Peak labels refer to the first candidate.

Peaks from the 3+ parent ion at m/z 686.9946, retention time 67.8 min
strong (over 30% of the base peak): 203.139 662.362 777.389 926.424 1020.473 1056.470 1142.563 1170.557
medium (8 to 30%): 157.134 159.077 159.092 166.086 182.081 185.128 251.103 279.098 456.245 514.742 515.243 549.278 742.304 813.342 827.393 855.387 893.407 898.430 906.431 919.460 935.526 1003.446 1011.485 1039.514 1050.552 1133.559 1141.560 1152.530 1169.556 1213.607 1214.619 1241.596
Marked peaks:
mz,ion
159.092,immonium W
251.103,a2
279.098,b2
549.278,y4
662.362,y5
742.304,b6
777.389,y6
827.393,a7
855.387,b7
898.430,a8
906.431,y7
926.424,b8
1003.446,y8-NH3
1020.473,y8
1039.514,b9
1133.559,y9
Sequences that fit: {"YDGKDYIALNEDLRSWT": "50%", "YDGKDYLALNEDLRSWT": "50%"}
The I/L forms fit the peaks equally well.

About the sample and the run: The study's record names Homo sapiens and Human immunodeficiency virus 1. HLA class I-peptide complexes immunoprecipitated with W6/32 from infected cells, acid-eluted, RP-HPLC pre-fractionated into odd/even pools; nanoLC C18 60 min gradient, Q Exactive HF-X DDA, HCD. Proteolytic digestion was not part of the sample preparation.